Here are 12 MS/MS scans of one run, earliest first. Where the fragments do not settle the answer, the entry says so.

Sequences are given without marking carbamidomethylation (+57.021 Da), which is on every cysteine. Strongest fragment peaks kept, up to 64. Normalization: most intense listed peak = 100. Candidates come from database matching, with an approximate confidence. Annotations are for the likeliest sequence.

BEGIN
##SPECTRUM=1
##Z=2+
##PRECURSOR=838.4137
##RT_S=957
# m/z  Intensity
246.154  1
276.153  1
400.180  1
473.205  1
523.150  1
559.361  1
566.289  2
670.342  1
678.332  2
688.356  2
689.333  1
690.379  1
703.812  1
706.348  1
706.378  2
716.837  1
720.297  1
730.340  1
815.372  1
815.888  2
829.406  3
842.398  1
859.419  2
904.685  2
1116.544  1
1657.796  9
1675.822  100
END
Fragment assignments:
m/z 246.154: y2
m/z 670.342: b6-H2O
m/z 688.356: b6
m/z 829.406: precursor-H2O 2+
m/z 842.398: y8-NH3
m/z 859.419: y8
m/z 1116.544: b10
Suggested sequence: KQTTTQEGIEQADAR
How sure: 0.90
Other contenders: none found

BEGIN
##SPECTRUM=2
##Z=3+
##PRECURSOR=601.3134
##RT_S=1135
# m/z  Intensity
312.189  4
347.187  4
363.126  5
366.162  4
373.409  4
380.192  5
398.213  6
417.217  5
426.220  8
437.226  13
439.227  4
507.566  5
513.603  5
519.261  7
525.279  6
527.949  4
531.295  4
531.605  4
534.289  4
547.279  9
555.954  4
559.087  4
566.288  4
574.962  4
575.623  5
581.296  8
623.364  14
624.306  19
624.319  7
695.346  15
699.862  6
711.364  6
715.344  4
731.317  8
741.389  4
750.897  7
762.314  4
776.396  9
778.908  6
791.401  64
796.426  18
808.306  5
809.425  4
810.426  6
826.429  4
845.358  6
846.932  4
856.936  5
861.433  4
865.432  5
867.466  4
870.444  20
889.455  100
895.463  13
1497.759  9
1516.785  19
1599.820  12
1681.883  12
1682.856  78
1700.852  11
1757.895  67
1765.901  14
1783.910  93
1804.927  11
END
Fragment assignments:
m/z 380.192: internal-PPAN
m/z 581.296: b12-NH3 2+
m/z 624.306: y5
m/z 695.346: y6
m/z 699.862: y13-NH3 2+
m/z 741.389: b7
m/z 809.425: y15 2+
m/z 889.455: y8
m/z 895.463: b9-H2O
m/z 1516.785: y14
m/z 1599.820: y15-H2O
m/z 1682.856: y16-H2O
m/z 1700.852: y16
Suggested sequence: TT(-18.01)TTTRPATPPANTYAR
How sure: 0.15
Other contenders: T(-18.01)TTTTRPATPPANTYAR (prob. 0.15)

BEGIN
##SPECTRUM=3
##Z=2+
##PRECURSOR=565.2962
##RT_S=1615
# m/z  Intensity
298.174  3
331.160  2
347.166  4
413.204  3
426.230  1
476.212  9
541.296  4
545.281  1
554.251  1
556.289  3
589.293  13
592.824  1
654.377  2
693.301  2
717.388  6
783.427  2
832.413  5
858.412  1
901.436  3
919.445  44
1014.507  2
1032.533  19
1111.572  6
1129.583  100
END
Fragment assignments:
m/z 298.174: b3
m/z 331.160: internal-SDK
m/z 347.166: y3
m/z 413.204: b4
m/z 476.212: y4
m/z 541.296: b5
m/z 556.289: precursor-H2O 2+
m/z 589.293: y5
m/z 654.377: b6
m/z 717.388: y6
m/z 783.427: b7
m/z 832.413: y7
m/z 901.436: y8-H2O
m/z 919.445: y8
m/z 1014.507: y9-H2O
m/z 1032.533: y9
m/z 1129.583: precursor
Suggested sequence: PISDKLEGDR
How sure: 0.99
Other contenders: none found

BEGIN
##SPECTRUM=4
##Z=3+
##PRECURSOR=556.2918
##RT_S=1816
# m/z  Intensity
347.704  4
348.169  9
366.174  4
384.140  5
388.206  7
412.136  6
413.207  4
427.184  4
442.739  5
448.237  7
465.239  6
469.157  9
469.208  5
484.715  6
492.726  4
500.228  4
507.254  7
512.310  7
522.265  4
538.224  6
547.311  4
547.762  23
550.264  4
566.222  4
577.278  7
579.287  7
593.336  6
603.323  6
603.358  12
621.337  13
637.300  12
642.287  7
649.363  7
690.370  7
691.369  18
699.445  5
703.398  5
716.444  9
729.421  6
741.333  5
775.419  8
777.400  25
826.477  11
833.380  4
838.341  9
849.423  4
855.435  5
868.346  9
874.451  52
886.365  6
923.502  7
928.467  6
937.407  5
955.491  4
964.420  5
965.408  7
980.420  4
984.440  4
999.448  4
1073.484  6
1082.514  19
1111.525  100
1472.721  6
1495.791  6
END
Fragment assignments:
m/z 348.169: b3-H2O
m/z 366.174: b3
m/z 388.206: b8-H2O 2+
m/z 465.239: b4
m/z 522.265: b5
m/z 577.278: y5
m/z 593.336: a6
m/z 603.323: b12 2+
m/z 621.337: b6
m/z 690.370: y6
m/z 775.419: b8-H2O
m/z 777.400: y7
m/z 874.451: y8
Suggested sequence: LN(+0.98)HVGVATPSIDESVK
How sure: 0.95
Other contenders: none found

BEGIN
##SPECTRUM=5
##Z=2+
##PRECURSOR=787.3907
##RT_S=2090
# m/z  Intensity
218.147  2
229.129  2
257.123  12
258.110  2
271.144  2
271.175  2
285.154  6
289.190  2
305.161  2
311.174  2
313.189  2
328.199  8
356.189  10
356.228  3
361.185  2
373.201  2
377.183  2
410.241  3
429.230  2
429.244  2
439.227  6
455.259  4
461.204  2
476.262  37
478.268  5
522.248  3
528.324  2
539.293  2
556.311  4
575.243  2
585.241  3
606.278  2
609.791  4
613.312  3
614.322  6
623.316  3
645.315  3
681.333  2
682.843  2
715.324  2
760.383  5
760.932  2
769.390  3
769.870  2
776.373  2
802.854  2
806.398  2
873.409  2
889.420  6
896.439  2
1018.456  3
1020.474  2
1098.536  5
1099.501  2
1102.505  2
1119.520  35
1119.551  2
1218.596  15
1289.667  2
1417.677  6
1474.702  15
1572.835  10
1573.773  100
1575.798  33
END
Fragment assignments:
m/z 257.123: internal-GGAA
m/z 285.154: b4
m/z 305.161: y2-NH3
m/z 356.189: b5
m/z 455.259: b6
m/z 476.262: y4
m/z 556.311: b7
m/z 609.791: y10 2+
m/z 613.312: y5
m/z 645.315: y11 2+
m/z 760.383: y6
m/z 889.420: y7
m/z 1018.456: y8
m/z 1098.536: b11
m/z 1102.505: y9-NH3
m/z 1119.520: y9
m/z 1218.596: y10
m/z 1417.677: y13
m/z 1474.702: y14
m/z 1573.773: precursor
Suggested sequence: VGGAAVTEEFHPGFR
How sure: 0.99
Other contenders: none found

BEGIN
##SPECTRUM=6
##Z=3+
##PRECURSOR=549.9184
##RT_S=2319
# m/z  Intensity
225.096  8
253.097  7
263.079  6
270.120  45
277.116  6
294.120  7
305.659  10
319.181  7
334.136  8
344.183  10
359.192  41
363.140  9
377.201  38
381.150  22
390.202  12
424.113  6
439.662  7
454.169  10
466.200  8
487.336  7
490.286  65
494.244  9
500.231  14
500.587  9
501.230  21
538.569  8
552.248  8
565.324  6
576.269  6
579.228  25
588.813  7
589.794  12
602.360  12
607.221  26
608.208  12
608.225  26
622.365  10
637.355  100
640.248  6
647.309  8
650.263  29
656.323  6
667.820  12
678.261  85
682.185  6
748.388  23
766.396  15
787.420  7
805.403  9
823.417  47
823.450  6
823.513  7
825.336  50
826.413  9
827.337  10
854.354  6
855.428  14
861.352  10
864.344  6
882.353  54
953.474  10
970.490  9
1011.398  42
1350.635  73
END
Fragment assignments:
m/z 270.120: a2
m/z 277.116: internal-EF
m/z 319.181: y5 2+
m/z 344.183: internal-LET
m/z 359.192: y3-H2O
m/z 377.201: y3
m/z 381.150: internal-GDHA
m/z 390.202: internal-EFL
m/z 490.286: y4
m/z 579.228: a5
m/z 589.794: y10 2+
m/z 607.221: b5
m/z 637.355: y5
m/z 647.309: y11 2+
m/z 650.263: a6
m/z 678.261: b6
m/z 748.388: y6-H2O
m/z 766.396: y6
m/z 805.403: y7-H2O
m/z 823.417: y7
m/z 825.336: b7
m/z 854.354: a8
m/z 864.344: b8-H2O
m/z 882.353: b8
m/z 970.490: y8
m/z 1011.398: b9
m/z 1350.635: y12
Suggested sequence: (-18.01)-EWGDHAFGEFLETK
How sure: 0.70
Other contenders: none found

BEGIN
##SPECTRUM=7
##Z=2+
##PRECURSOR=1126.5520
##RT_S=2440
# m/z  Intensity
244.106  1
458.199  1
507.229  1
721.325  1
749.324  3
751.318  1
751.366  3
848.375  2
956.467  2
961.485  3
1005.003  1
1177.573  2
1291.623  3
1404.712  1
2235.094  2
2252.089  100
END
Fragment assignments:
m/z 244.106: b2
m/z 458.199: b4
m/z 721.325: a7
m/z 749.324: b7
m/z 751.366: y6
m/z 848.375: y7-H2O
m/z 961.485: b9
m/z 1005.003: y18 2+
m/z 1177.573: y10
m/z 1291.623: y11
m/z 1404.712: y12
m/z 2252.089: precursor
Suggested sequence: GWVDGAYVLNPTLDEMKESK
How sure: 0.90
Other contenders: none found

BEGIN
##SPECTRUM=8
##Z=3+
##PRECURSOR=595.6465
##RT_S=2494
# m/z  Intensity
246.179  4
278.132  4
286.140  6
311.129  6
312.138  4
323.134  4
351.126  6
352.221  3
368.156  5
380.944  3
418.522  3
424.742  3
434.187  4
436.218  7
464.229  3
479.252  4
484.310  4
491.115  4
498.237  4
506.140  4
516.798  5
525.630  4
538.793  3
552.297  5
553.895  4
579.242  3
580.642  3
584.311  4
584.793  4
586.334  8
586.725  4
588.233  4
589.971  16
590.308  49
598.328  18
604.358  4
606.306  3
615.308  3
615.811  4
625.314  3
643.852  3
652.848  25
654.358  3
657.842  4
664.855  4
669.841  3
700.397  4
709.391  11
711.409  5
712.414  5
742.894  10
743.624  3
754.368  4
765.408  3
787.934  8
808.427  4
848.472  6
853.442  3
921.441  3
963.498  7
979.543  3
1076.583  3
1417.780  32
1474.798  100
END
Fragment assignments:
m/z 246.179: y2
m/z 286.140: internal-GLD
m/z 311.129: b3
m/z 351.126: b4-NH3
m/z 368.156: b4
m/z 424.742: y7 2+
m/z 538.793: y9 2+
m/z 579.242: b6-NH3
m/z 586.334: y10-H2O 2+
m/z 589.971: precursor-NH3 3+
m/z 598.328: y5
m/z 643.852: y11-H2O 2+
m/z 652.848: y11 2+
m/z 700.397: y12-H2O 2+
m/z 709.391: y12 2+
m/z 711.409: y6
m/z 848.472: y7
m/z 963.498: y8
m/z 1076.583: y9
m/z 1417.780: y12
m/z 1474.798: y13
Suggested sequence: N(-17.03)NVGLDLLDHLTHNVK
How sure: 0.35
Other contenders: NN(-17.03)VGLDLLDHLTHNVK (prob. 0.35)

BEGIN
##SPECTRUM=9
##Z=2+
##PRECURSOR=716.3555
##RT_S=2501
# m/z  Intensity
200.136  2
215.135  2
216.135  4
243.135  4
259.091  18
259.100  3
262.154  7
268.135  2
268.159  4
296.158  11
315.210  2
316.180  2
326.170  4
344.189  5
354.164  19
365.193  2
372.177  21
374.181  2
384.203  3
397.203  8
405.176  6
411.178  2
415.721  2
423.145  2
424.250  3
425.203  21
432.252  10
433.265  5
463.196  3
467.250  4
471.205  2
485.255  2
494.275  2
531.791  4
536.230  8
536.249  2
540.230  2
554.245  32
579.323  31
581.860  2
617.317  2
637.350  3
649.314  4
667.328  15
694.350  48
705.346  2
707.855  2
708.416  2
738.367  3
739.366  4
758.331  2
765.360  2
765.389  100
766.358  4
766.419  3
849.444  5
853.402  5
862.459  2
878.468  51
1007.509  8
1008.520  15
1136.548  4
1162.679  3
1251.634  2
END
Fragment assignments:
m/z 243.135: internal-LE
m/z 259.091: internal-EE
m/z 262.154: y2
m/z 296.158: b3
m/z 344.189: y3-NH3
m/z 354.164: internal-LEE-H2O
m/z 372.177: internal-LEE
m/z 405.176: internal-ADFA
m/z 425.203: b4
m/z 432.252: y4
m/z 536.230: b5-H2O
m/z 554.245: b5
m/z 579.323: y5
m/z 649.314: b6-H2O
m/z 667.328: b6
m/z 694.350: y6
m/z 707.855: precursor-NH3 2+
m/z 738.367: b7
m/z 765.389: y7
m/z 853.402: b8
m/z 878.468: y8
m/z 1007.509: y9
m/z 1136.548: y10
Suggested sequence: (-18.01)-EALEELADFAVSR
How sure: 0.75
Other contenders: none found

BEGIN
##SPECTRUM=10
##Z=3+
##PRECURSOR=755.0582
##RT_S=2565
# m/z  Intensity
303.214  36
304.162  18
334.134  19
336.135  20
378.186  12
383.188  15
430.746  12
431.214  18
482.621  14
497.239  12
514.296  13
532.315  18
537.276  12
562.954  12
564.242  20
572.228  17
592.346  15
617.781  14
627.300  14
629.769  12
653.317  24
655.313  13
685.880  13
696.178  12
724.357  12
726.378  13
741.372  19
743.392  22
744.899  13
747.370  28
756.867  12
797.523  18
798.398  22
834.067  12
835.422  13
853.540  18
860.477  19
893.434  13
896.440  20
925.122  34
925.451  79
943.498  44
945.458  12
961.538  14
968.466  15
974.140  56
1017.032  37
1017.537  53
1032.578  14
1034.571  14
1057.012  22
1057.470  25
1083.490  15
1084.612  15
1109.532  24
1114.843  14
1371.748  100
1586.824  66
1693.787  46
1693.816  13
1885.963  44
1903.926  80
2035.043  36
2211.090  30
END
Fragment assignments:
m/z 303.214: y2
m/z 378.186: b3
m/z 430.746: y7 2+
m/z 431.214: internal-TITD
m/z 514.296: y4-NH3
m/z 564.242: b5
m/z 743.392: y13 2+
m/z 860.477: y7
m/z 943.498: y17 2+
m/z 961.538: y8
m/z 1017.032: y18 2+
m/z 1017.537: y18 2+ iso1
m/z 1032.578: y9
m/z 1371.748: y12
m/z 1586.824: y14
m/z 1885.963: y17
Suggested sequence: VMFGEITNPQ(+0.98)LATITDLDKR
How sure: 0.65
Other contenders: VMFGEITN(+0.98)PQLATITDLDKR (prob. 0.30)

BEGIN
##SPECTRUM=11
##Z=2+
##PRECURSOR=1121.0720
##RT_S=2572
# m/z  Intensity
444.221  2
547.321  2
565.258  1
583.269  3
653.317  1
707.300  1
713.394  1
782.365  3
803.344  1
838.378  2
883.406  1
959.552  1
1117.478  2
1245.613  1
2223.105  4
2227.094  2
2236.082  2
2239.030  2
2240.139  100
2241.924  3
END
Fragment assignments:
m/z 547.321: y5
m/z 565.258: b6-H2O
m/z 583.269: b6
m/z 782.365: b9
m/z 883.406: b10
m/z 959.552: y9
Suggested sequence: APEADVAGATGAN(+0.98)GVAELVVTATR
How sure: 0.50
Other contenders: none found

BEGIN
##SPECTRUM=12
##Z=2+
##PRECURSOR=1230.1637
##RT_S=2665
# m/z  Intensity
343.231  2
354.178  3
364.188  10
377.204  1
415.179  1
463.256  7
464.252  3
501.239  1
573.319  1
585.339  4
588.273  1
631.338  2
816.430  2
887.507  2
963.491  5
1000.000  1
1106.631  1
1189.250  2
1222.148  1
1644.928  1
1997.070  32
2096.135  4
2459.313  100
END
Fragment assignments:
m/z 343.231: y3
m/z 354.178: internal-PAGQ
m/z 364.188: b3
m/z 463.256: b4
m/z 585.339: y6
m/z 631.338: b6
m/z 816.430: b8
m/z 963.491: b9
m/z 1997.070: y20
m/z 2096.135: y21
m/z 2459.313: precursor
Suggested sequence: SYLVPAGQFPTEIAVSTIGGQPVK
How sure: 0.90
Other contenders: none found

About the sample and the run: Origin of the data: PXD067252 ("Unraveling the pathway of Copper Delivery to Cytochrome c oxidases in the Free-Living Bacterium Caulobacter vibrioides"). The sample under study is from Caulobacter vibrioides NA1000. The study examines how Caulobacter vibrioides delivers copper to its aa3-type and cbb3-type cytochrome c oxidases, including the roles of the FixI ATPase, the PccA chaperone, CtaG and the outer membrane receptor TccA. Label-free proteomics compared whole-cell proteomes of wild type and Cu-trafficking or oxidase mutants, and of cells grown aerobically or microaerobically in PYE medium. Sample conditions: strain: NA1000; material: whole cells. Digestion was done with trypsin. The instrument in this experiment was timsTOF Pro.